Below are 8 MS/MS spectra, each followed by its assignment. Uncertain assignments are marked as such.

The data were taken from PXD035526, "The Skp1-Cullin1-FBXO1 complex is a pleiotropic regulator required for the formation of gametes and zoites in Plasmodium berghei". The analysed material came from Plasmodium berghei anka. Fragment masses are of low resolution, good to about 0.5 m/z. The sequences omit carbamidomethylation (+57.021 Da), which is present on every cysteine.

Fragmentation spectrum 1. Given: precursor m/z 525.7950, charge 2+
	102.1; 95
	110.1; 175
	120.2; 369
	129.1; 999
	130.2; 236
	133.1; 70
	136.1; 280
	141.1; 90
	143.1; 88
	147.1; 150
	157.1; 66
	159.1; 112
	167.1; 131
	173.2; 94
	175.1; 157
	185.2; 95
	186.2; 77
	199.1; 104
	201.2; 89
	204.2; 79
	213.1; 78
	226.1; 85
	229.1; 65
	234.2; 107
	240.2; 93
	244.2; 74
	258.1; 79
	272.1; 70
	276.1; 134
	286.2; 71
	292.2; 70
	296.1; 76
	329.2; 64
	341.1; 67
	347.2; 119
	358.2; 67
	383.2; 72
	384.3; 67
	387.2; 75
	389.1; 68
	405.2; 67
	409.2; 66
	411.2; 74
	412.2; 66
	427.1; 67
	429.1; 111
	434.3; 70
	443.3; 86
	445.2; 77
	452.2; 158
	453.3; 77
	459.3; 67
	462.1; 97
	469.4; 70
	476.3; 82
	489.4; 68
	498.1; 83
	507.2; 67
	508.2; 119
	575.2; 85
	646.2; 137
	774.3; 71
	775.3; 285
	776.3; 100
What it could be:
1. FKEAIN[Deamidated]LSK: 0.99
Precursor mass error: -0.3 ppm | Intensity explained: 39% | Bond coverage: 8 of 8 | Neutral mass: 1049.575 Da
Ion assignments:
	102.1; 95 [?]
	110.1; 175 [?]
	120.2; 369 [?]
	129.1; 999 [y1-18]
	130.2; 236 [?]
	133.1; 70 [?]
	136.1; 280 [?]
	141.1; 90 [?]
	143.1; 88 [?]
	147.1; 150 [y1]
	157.1; 66 [?]
	159.1; 112 [?]
	167.1; 131 [?]
	173.2; 94 [?]
	175.1; 157 [?]
	185.2; 95 [?]
	186.2; 77 [?]
	199.1; 104 [?]
	201.2; 89 [?]
	204.2; 79 [?]
	213.1; 78 [?]
	226.1; 85 [?]
	229.1; 65 [?]
	234.2; 107 [y2]
	240.2; 93 [?]
	244.2; 74 [?]
	258.1; 79 [b2-18]
	272.1; 70 [?]
	276.1; 134 [b2]
	286.2; 71 [?]
	292.2; 70 [?]
	296.1; 76 [?]
	329.2; 64 [y3-18]
	341.1; 67 [?]
	347.2; 119 [y3]
	358.2; 67 [?]
	383.2; 72 [?]
	384.3; 67 [?]
	387.2; 75 [b3-18]
	389.1; 68 [?]
	405.2; 67 [b3]
	409.2; 66 [?]
	411.2; 74 [?]
	412.2; 66 [?]
	427.1; 67 [?]
	429.1; 111 [?]
	434.3; 70 [?]
	443.3; 86 [?]
	445.2; 77 [y4-17]
	452.2; 158 [y8(2+)]
	453.3; 77 [?]
	459.3; 67 [b4-17]
	462.1; 97 [y4]
	469.4; 70 [?]
	476.3; 82 [b4]
	489.4; 68 [?]
	498.1; 83 [?]
	507.2; 67 [?]
	508.2; 119 [?]
	575.2; 85 [y5]
	646.2; 137 [y6]
	774.3; 71 [?]
	775.3; 285 [y7]
	776.3; 100 [y7 iso1]

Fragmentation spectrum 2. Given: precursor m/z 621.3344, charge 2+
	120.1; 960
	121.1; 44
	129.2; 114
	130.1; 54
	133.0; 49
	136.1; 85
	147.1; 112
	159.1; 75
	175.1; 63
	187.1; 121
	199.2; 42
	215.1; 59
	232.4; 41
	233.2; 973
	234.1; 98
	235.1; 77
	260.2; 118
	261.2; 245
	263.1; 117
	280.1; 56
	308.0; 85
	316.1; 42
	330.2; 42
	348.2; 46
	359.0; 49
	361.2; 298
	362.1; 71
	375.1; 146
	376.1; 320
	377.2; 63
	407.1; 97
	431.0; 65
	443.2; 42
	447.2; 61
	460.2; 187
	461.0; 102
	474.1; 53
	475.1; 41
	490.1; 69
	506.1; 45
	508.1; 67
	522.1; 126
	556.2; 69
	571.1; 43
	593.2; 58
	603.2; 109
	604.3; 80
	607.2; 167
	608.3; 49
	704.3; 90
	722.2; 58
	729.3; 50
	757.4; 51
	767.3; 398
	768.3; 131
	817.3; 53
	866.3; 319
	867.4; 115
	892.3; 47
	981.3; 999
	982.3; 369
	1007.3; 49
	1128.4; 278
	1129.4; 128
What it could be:
1. LFDVCFVTLK: 0.99
Precursor mass error: +1.3 ppm | Intensity explained: 67% | Bond coverage: 9 of 9 | Neutral mass: 1240.654 Da
Ion assignments:
	120.1; 960 [immonium F]
	121.1; 44 [?]
	129.2; 114 [?]
	130.1; 54 [?]
	133.0; 49 [?]
	136.1; 85 [?]
	147.1; 112 [y1]
	159.1; 75 [?]
	175.1; 63 [?]
	187.1; 121 [?]
	199.2; 42 [?]
	215.1; 59 [?]
	232.4; 41 [?]
	233.2; 973 [a2]
	234.1; 98 [?]
	235.1; 77 [?]
	260.2; 118 [y2]
	261.2; 245 [b2]
	263.1; 117 [?]
	280.1; 56 [?]
	308.0; 85 [?]
	316.1; 42 [?]
	330.2; 42 [?]
	348.2; 46 [a3]
	359.0; 49 [?]
	361.2; 298 [y3]
	362.1; 71 [y3 iso1]
	375.1; 146 [y6-18(2+)]
	376.1; 320 [b3]
	377.2; 63 [b3 iso1]
	407.1; 97 [?]
	431.0; 65 [?]
	443.2; 42 [y4-17]
	447.2; 61 [a4]
	460.2; 187 [y4]
	461.0; 102 [?]
	474.1; 53 [?]
	475.1; 41 [?]
	490.1; 69 [?]
	506.1; 45 [?]
	508.1; 67 [?]
	522.1; 126 [?]
	556.2; 69 [?]
	571.1; 43 [?]
	593.2; 58 [?]
	603.2; 109 [?]
	604.3; 80 [?]
	607.2; 167 [y5]
	608.3; 49 [y5 iso1]
	704.3; 90 [?]
	722.2; 58 [?]
	729.3; 50 [?]
	757.4; 51 [?]
	767.3; 398 [y6]
	768.3; 131 [y6 iso1]
	817.3; 53 [?]
	866.3; 319 [y7]
	867.4; 115 [y7 iso1]
	892.3; 47 [?]
	981.3; 999 [y8]
	982.3; 369 [?]
	1007.3; 49 [?]
	1128.4; 278 [y9]
	1129.4; 128 [y9 iso1]

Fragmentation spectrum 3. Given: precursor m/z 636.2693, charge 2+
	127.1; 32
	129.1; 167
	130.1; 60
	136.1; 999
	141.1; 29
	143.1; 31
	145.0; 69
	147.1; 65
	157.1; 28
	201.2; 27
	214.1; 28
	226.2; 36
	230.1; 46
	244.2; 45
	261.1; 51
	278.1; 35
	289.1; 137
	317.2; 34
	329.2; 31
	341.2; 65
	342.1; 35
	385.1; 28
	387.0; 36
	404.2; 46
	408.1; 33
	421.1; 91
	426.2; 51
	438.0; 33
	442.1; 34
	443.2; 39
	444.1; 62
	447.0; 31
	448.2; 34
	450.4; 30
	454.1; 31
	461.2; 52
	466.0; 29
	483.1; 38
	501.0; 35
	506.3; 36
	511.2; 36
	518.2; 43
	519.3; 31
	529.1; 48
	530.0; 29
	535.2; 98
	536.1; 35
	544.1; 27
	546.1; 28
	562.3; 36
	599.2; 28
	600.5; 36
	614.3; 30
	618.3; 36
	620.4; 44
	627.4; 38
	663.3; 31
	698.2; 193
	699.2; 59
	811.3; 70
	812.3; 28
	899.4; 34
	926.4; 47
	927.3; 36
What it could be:
1. SGSNDIYNCNK: 0.99
Precursor mass error: -0.6 ppm | Intensity explained: 58% | Bond coverage: 8 of 10 | Neutral mass: 1270.524 Da
Ion assignments:
	127.1; 32 [b2-18]
	129.1; 167 [y1-18]
	130.1; 60 [?]
	136.1; 999 [immonium Y]
	141.1; 29 [?]
	143.1; 31 [?]
	145.0; 69 [b2]
	147.1; 65 [y1]
	157.1; 28 [?]
	201.2; 27 [?]
	214.1; 28 [b3-18]
	226.2; 36 [?]
	230.1; 46 [?]
	244.2; 45 [?]
	261.1; 51 [y2]
	278.1; 35 [?]
	289.1; 137 [?]
	317.2; 34 [?]
	329.2; 31 [?]
	341.2; 65 [?]
	342.1; 35 [?]
	385.1; 28 [?]
	387.0; 36 [?]
	404.2; 46 [y3-17]
	408.1; 33 [?]
	421.1; 91 [y3]
	426.2; 51 [?]
	438.0; 33 [?]
	442.1; 34 [?]
	443.2; 39 [b5-18]
	444.1; 62 [b5-17]
	447.0; 31 [?]
	448.2; 34 [?]
	450.4; 30 [?]
	454.1; 31 [?]
	461.2; 52 [b5]
	466.0; 29 [?]
	483.1; 38 [?]
	501.0; 35 [?]
	506.3; 36 [?]
	511.2; 36 [?]
	518.2; 43 [?]
	519.3; 31 [?]
	529.1; 48 [?]
	530.0; 29 [?]
	535.2; 98 [y4]
	536.1; 35 [y4 iso1]
	544.1; 27 [?]
	546.1; 28 [?]
	562.3; 36 [?]
	599.2; 28 [?]
	600.5; 36 [?]
	614.3; 30 [?]
	618.3; 36 [?]
	620.4; 44 [?]
	627.4; 38 [?]
	663.3; 31 [?]
	698.2; 193 [y5]
	699.2; 59 [y5 iso1]
	811.3; 70 [y6]
	812.3; 28 [y6 iso1]
	899.4; 34 [?]
	926.4; 47 [y7]
	927.3; 36 [y7 iso1]

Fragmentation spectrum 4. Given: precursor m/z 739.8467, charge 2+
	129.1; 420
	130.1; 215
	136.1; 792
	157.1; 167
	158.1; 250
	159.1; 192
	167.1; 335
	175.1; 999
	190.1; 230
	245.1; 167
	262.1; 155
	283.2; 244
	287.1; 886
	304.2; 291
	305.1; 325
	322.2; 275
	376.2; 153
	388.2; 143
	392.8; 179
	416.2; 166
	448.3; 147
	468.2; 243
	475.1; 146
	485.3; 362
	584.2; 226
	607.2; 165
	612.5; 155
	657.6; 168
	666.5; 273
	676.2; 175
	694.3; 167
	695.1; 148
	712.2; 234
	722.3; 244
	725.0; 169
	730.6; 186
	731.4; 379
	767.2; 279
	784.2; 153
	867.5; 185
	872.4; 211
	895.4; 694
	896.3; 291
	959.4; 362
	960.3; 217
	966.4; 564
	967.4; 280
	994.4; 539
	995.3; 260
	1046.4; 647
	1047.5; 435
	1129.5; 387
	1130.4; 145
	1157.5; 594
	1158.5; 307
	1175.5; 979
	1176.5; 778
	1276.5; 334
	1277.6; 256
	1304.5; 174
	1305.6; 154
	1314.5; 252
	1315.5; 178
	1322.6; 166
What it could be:
1. FRESSCQVYFR: 0.99
Precursor mass error: +1.1 ppm | Intensity explained: 62% | Bond coverage: 10 of 10 | Neutral mass: 1477.679 Da
Ion assignments:
	129.1; 420 [?]
	130.1; 215 [?]
	136.1; 792 [immonium Y]
	157.1; 167 [y1-18]
	158.1; 250 [y1-17]
	159.1; 192 [?]
	167.1; 335 [?]
	175.1; 999 [y1]
	190.1; 230 [?]
	245.1; 167 [?]
	262.1; 155 [?]
	283.2; 244 [?]
	287.1; 886 [b2-17]
	304.2; 291 [b2]
	305.1; 325 [?]
	322.2; 275 [y2]
	376.2; 153 [?]
	388.2; 143 [?]
	392.8; 179 [?]
	416.2; 166 [b3-17]
	448.3; 147 [b7(2+)]
	468.2; 243 [y3-17]
	475.1; 146 [?]
	485.3; 362 [y3]
	584.2; 226 [y4]
	607.2; 165 [b5]
	612.5; 155 [?]
	657.6; 168 [?]
	666.5; 273 [y10(2+)]
	676.2; 175 [?]
	694.3; 167 [y5-18]
	695.1; 148 [?]
	712.2; 234 [?]
	722.3; 244 [?]
	725.0; 169 [?]
	730.6; 186 [?]
	731.4; 379 [?]
	767.2; 279 [b6]
	784.2; 153 [?]
	867.5; 185 [?]
	872.4; 211 [y6]
	895.4; 694 [b7]
	896.3; 291 [b7 iso1]
	959.4; 362 [y7]
	960.3; 217 [y7 iso1]
	966.4; 564 [?]
	967.4; 280 [?]
	994.4; 539 [b8]
	995.3; 260 [b8 iso1]
	1046.4; 647 [y8]
	1047.5; 435 [y8 iso1]
	1129.5; 387 [?]
	1130.4; 145 [?]
	1157.5; 594 [b9]
	1158.5; 307 [b9 iso1]
	1175.5; 979 [y9]
	1176.5; 778 [y9 iso1]
	1276.5; 334 [?]
	1277.6; 256 [?]
	1304.5; 174 [b10]
	1305.6; 154 [b10 iso1]
	1314.5; 252 [?]
	1315.5; 178 [?]
	1322.6; 166 [?]

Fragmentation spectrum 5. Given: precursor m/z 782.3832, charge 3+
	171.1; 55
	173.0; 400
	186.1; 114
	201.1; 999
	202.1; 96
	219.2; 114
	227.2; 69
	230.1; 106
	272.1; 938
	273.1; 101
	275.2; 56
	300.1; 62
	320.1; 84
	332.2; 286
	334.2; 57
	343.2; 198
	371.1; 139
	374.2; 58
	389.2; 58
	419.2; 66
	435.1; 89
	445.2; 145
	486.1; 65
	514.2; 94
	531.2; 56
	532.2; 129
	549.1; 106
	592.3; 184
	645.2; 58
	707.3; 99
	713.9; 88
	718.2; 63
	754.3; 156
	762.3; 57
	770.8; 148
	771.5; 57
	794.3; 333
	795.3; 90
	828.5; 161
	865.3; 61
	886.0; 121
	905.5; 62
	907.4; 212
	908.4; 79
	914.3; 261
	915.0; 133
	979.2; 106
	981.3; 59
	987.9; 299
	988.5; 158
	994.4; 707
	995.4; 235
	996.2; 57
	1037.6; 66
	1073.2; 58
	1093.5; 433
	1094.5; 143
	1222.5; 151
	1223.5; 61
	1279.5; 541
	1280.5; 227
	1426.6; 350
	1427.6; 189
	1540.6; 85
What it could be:
1. AEAVFGDN[Deamidated]NFGEVSLSDFIGKK: 0.70
2. AEAVFGDNN[Deamidated]FGEVSLSDFIGKK: 0.30
The fragments leave the site open.
Neutral mass: 2344.128 Da
Ion assignments, assuming the first:
	171.1; 55 [?]
	173.0; 400 [a2]
	186.1; 114 [b4(2+)]
	201.1; 999 [b2]
	202.1; 96 [?]
	219.2; 114 [?]
	227.2; 69 [?]
	230.1; 106 [?]
	272.1; 938 [b3]
	273.1; 101 [?]
	275.2; 56 [y2]
	300.1; 62 [?]
	320.1; 84 [?]
	332.2; 286 [y3]
	334.2; 57 [?]
	343.2; 198 [a4]
	371.1; 139 [b4]
	374.2; 58 [?]
	389.2; 58 [?]
	419.2; 66 [?]
	435.1; 89 [?]
	445.2; 145 [y4]
	486.1; 65 [?]
	514.2; 94 [y14(3+)]
	531.2; 56 [?]
	532.2; 129 [?]
	549.1; 106 [?]
	592.3; 184 [y5]
	645.2; 58 [?]
	707.3; 99 [y6]
	713.9; 88 [y13(2+)]
	718.2; 63 [?]
	754.3; 156 [?]
	762.3; 57 [?]
	770.8; 148 [y14(2+)]
	771.5; 57 [?]
	794.3; 333 [y7]
	795.3; 90 [y7 iso1]
	828.5; 161 [y15(2+)]
	865.3; 61 [?]
	886.0; 121 [y16(2+)]
	905.5; 62 [y17-18(2+)]
	907.4; 212 [y8]
	908.4; 79 [y8 iso1]
	914.3; 261 [y17(2+)]
	915.0; 133 [?]
	979.2; 106 [?]
	981.3; 59 [?]
	987.9; 299 [y18(2+)]
	988.5; 158 [?]
	994.4; 707 [y9]
	995.4; 235 [y9 iso1]
	996.2; 57 [?]
	1037.6; 66 [y19(2+)]
	1073.2; 58 [y20(2+)]
	1093.5; 433 [y10]
	1094.5; 143 [y10 iso1]
	1222.5; 151 [y11]
	1223.5; 61 [y11 iso1]
	1279.5; 541 [y12]
	1280.5; 227 [y12 iso1]
	1426.6; 350 [y13]
	1427.6; 189 [y13 iso1]
	1540.6; 85 [y14]

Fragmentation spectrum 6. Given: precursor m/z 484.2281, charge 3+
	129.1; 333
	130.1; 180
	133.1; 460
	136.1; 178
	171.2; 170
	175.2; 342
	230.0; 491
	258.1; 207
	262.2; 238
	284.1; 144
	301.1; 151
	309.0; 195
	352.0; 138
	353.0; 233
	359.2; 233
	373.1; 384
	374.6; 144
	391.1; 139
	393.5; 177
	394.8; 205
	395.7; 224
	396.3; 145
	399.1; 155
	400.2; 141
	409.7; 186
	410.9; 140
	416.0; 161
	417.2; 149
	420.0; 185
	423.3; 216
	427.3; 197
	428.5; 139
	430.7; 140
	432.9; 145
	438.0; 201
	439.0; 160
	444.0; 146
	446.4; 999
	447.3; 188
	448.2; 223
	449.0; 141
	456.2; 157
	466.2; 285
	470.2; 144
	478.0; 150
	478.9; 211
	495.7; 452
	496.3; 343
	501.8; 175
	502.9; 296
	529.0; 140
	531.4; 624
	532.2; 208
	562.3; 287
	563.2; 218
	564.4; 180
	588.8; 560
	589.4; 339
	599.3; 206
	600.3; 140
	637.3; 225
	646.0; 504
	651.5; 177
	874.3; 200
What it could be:
1. CNDAVTSSPSTRR: 0.99
Precursor mass error: -0.4 ppm | Intensity explained: 31% | Bond coverage: 8 of 12 | Neutral mass: 1449.662 Da
Ion assignments:
	129.1; 333 [?]
	130.1; 180 [?]
	133.1; 460 [a1]
	136.1; 178 [?]
	171.2; 170 [?]
	175.2; 342 [y1]
	230.0; 491 [?]
	258.1; 207 [?]
	262.2; 238 [?]
	284.1; 144 [?]
	301.1; 151 [?]
	309.0; 195 [?]
	352.0; 138 [?]
	353.0; 233 [?]
	359.2; 233 [?]
	373.1; 384 [b3-17]
	374.6; 144 [b7(2+)]
	391.1; 139 [?]
	393.5; 177 [?]
	394.8; 205 [?]
	395.7; 224 [y7(2+)]
	396.3; 145 [?]
	399.1; 155 [?]
	400.2; 141 [?]
	409.7; 186 [?]
	410.9; 140 [?]
	416.0; 161 [?]
	417.2; 149 [?]
	420.0; 185 [?]
	423.3; 216 [?]
	427.3; 197 [?]
	428.5; 139 [?]
	430.7; 140 [?]
	432.9; 145 [?]
	438.0; 201 [?]
	439.0; 160 [?]
	444.0; 146 [?]
	446.4; 999 [y8(2+)]
	447.3; 188 [?]
	448.2; 223 [?]
	449.0; 141 [?]
	456.2; 157 [?]
	466.2; 285 [?]
	470.2; 144 [?]
	478.0; 150 [?]
	478.9; 211 [?]
	495.7; 452 [y9(2+)]
	496.3; 343 [?]
	501.8; 175 [?]
	502.9; 296 [?]
	529.0; 140 [?]
	531.4; 624 [y10(2+)]
	532.2; 208 [?]
	562.3; 287 [?]
	563.2; 218 [?]
	564.4; 180 [?]
	588.8; 560 [y11(2+)]
	589.4; 339 [?]
	599.3; 206 [?]
	600.3; 140 [?]
	637.3; 225 [?]
	646.0; 504 [y12(2+)]
	651.5; 177 [?]
	874.3; 200 [?]

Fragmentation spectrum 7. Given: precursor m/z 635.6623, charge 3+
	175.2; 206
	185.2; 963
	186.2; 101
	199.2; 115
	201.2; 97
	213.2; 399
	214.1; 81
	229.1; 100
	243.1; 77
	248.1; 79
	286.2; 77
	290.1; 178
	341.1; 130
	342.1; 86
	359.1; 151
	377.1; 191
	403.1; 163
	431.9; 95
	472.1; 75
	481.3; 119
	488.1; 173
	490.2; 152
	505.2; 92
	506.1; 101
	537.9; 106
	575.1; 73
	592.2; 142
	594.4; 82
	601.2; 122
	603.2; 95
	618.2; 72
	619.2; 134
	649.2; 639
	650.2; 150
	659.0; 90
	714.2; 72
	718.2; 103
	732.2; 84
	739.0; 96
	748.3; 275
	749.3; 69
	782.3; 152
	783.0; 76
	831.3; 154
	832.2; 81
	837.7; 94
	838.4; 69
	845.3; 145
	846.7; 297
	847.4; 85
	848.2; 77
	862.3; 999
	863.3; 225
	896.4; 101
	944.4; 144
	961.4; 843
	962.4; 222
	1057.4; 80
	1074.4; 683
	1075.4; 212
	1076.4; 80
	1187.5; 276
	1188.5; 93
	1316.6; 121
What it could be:
1. IVESCELLVNVGSSKDR: 0.99
Precursor mass error: -1.2 ppm | Intensity explained: 76% | Bond coverage: 15 of 16 | Neutral mass: 1903.965 Da
Ion assignments:
	175.2; 206 [y1]
	185.2; 963 [a2]
	186.2; 101 [?]
	199.2; 115 [?]
	201.2; 97 [?]
	213.2; 399 [b2]
	214.1; 81 [?]
	229.1; 100 [?]
	243.1; 77 [?]
	248.1; 79 [?]
	286.2; 77 [?]
	290.1; 178 [y2]
	341.1; 130 [?]
	342.1; 86 [?]
	359.1; 151 [?]
	377.1; 191 [?]
	403.1; 163 [?]
	431.9; 95 [y8(2+)]
	472.1; 75 [y9-18(2+)]
	481.3; 119 [y9(2+)]
	488.1; 173 [y4-17]
	490.2; 152 [?]
	505.2; 92 [y4]
	506.1; 101 [?]
	537.9; 106 [y10(2+)]
	575.1; 73 [y5-17]
	592.2; 142 [y5]
	594.4; 82 [y11(2+)]
	601.2; 122 [?]
	603.2; 95 [?]
	618.2; 72 [?]
	619.2; 134 [?]
	649.2; 639 [y6]
	650.2; 150 [y6 iso1]
	659.0; 90 [y12(2+)]
	714.2; 72 [?]
	718.2; 103 [b6]
	732.2; 84 [?]
	739.0; 96 [y13(2+)]
	748.3; 275 [y7]
	749.3; 69 [y7 iso1]
	782.3; 152 [y14(2+)]
	783.0; 76 [?]
	831.3; 154 [b7]
	832.2; 81 [b7 iso1]
	837.7; 94 [?]
	838.4; 69 [?]
	845.3; 145 [y8-17]
	846.7; 297 [y15(2+)]
	847.4; 85 [?]
	848.2; 77 [?]
	862.3; 999 [y8]
	863.3; 225 [y8 iso1]
	896.4; 101 [y16(2+)]
	944.4; 144 [b8]
	961.4; 843 [y9]
	962.4; 222 [y9 iso1]
	1057.4; 80 [y10-17]
	1074.4; 683 [y10]
	1075.4; 212 [y10 iso1]
	1076.4; 80 [?]
	1187.5; 276 [y11]
	1188.5; 93 [y11 iso1]
	1316.6; 121 [y12]

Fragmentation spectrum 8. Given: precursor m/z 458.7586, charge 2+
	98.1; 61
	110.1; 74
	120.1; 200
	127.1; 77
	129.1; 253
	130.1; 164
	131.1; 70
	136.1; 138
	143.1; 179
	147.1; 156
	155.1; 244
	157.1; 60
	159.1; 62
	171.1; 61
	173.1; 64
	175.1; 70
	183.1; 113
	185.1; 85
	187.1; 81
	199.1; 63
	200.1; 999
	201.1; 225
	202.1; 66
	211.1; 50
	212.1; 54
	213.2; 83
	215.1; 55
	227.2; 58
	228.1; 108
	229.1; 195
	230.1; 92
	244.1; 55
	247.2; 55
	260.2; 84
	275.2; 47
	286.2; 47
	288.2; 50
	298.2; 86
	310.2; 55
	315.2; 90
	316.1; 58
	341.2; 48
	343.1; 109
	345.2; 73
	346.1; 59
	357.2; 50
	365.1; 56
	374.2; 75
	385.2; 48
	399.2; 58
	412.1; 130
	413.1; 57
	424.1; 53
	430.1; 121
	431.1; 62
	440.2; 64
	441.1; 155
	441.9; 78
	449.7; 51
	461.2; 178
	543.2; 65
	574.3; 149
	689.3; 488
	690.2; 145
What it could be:
1. INN[Deamidated]LSNIK: 0.90
2. IN[Deamidated]NLSNIK: 0.10
The fragments leave the site open.
Precursor mass error: +0.1 ppm | Intensity explained: 42% | Bond coverage: 6 of 7 | Neutral mass: 915.503 Da
Ion assignments, assuming the first:
	98.1; 61 [?]
	110.1; 74 [?]
	120.1; 200 [?]
	127.1; 77 [?]
	129.1; 253 [y1-18]
	130.1; 164 [?]
	131.1; 70 [?]
	136.1; 138 [?]
	143.1; 179 [?]
	147.1; 156 [y1]
	155.1; 244 [?]
	157.1; 60 [?]
	159.1; 62 [?]
	171.1; 61 [?]
	173.1; 64 [?]
	175.1; 70 [?]
	183.1; 113 [?]
	185.1; 85 [?]
	187.1; 81 [?]
	199.1; 63 [?]
	200.1; 999 [a2]
	201.1; 225 [?]
	202.1; 66 [?]
	211.1; 50 [b2-17]
	212.1; 54 [?]
	213.2; 83 [?]
	215.1; 55 [?]
	227.2; 58 [?]
	228.1; 108 [b2]
	229.1; 195 [?]
	230.1; 92 [?]
	244.1; 55 [?]
	247.2; 55 [?]
	260.2; 84 [y2]
	275.2; 47 [?]
	286.2; 47 [?]
	288.2; 50 [?]
	298.2; 86 [?]
	310.2; 55 [?]
	315.2; 90 [a3]
	316.1; 58 [?]
	341.2; 48 [?]
	343.1; 109 [b3]
	345.2; 73 [y6(2+)]
	346.1; 59 [?]
	357.2; 50 [y3-17]
	365.1; 56 [?]
	374.2; 75 [y3]
	385.2; 48 [?]
	399.2; 58 [?]
	412.1; 130 [?]
	413.1; 57 [?]
	424.1; 53 [?]
	430.1; 121 [?]
	431.1; 62 [?]
	440.2; 64 [?]
	441.1; 155 [?]
	441.9; 78 [?]
	449.7; 51 [?]
	461.2; 178 [y4]
	543.2; 65 [b5]
	574.3; 149 [y5]
	689.3; 488 [y6]
	690.2; 145 [y6 iso1]